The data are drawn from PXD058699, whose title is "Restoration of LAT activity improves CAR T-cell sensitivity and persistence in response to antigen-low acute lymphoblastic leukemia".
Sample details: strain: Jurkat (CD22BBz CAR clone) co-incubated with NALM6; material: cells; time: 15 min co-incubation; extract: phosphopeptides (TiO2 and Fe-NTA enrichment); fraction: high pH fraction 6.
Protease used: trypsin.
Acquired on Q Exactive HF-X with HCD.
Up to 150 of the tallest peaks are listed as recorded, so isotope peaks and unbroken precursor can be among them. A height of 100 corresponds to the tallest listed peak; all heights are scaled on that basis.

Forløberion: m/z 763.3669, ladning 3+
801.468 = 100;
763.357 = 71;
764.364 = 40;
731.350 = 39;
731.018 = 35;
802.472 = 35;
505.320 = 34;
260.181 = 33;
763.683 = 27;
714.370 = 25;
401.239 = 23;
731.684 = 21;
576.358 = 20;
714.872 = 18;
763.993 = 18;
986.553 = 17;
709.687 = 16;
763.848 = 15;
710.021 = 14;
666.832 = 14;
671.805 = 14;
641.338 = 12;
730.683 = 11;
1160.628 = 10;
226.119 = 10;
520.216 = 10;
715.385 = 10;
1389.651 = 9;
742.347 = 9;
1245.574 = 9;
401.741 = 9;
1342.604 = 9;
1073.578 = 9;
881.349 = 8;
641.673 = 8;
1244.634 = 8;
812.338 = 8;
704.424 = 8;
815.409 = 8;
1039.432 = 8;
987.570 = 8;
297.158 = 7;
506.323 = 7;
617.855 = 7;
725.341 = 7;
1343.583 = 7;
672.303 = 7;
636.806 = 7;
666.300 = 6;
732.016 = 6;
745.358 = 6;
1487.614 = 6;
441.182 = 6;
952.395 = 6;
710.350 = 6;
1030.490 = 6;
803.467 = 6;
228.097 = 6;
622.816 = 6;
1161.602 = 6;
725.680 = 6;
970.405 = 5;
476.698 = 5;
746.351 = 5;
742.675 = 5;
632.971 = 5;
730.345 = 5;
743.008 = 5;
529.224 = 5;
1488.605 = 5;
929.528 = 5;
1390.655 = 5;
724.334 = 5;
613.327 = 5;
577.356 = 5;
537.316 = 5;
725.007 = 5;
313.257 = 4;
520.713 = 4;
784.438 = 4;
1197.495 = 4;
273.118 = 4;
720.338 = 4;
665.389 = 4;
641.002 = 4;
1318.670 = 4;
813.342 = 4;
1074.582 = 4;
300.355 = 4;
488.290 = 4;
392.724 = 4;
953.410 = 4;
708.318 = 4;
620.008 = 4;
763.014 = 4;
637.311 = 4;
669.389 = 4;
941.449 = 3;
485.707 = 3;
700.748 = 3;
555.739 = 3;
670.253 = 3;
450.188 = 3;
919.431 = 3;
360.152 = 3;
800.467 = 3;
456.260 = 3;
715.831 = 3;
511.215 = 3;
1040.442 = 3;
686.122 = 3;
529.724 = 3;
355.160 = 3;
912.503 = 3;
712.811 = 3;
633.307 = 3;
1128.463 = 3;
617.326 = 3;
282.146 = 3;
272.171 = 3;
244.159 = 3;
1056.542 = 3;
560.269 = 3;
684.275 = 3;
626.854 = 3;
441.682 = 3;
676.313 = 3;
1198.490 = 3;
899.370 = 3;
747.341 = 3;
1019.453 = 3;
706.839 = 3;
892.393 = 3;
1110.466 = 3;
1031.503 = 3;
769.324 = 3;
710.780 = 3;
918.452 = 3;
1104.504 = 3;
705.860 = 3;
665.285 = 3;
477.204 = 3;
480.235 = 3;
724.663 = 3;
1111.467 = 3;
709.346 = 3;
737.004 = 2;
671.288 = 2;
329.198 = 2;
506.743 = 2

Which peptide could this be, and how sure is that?
R(+6.02)PS(+79.97)QEQSASASSGQPQAPLNR(+6.02), 99%

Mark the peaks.
505.320 (y4), 576.358 (y5), 704.424 (y6), 801.468 (y7), 401.239 (y7²⁺), 929.528 (y8), 986.553 (y9), 1073.578 (y10), 1160.628 (y11), 1318.670 (y13), 260.181 (b2), 684.275 (b5), 812.338 (b6), 899.370 (b7), 450.188 (b7²⁺), 970.405 (b8), 485.707 (b8²⁺), 529.224 (b9²⁺), 1128.463 (b10), 1487.614 (b14), 892.393 (b17²⁺), 488.290 (y4-NH3), 784.438 (y7-NH3), 392.724 (y7-NH3²⁺), 912.503 (y8-NH3), 1056.542 (y10-NH3), 329.198 (b3-H3PO4), 714.370 (b6-H3PO4), 881.349 (b7-H2O), 441.182 (b7-H2O²⁺), 952.395 (b8-H2O), 476.698 (b8-H2O²⁺), 1039.432 (b9-H2O), 480.235 (b9-H3PO4²⁺), 520.216 (b9-H2O²⁺), 1030.490 (b10-H3PO4), 1110.466 (b10-H2O), 555.739 (b10-H2O²⁺), 1197.495 (b11-H2O), 671.288 (b13-H2O²⁺), 1389.651 (b14-H3PO4), 226.119 (internal-QP), 273.118 (internal-SGQ), 297.158 (internal-PQA), 360.152 (internal-SSGQ), 401.741 (y7²⁺+i), 441.682 (b7-H2O²⁺+i), 477.204 (b8-H2O²⁺+i), 506.323 (y4+i), 520.713 (b9-H2O²⁺+i), 529.724 (b9²⁺+i), 577.356 (y5+i), 802.472 (y7+i), 813.342 (b6+i), 1031.503 (b10-H3PO4+i), 1040.442 (b9-H2O+i), 1074.582 (y10+i), 1111.467 (b10-H2O+i), 1198.490 (b11-H2O+i), 1390.655 (b14-H3PO4+i), 1488.605 (b14+i)

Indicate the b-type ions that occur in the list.
b2, b5, b6, b7, b8, b9, b10, b14 and b17.

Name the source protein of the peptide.
FK506-binding protein 15 (FKBP15, Q5T1M5), residues 954 to 974.

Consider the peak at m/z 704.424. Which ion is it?
m/z 704.424 is assigned as y6, that is, the last 6 residues (QAPLNR), charge 1+.

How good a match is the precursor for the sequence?
theoretical_mz=763.3654; error=+1.9 ppm.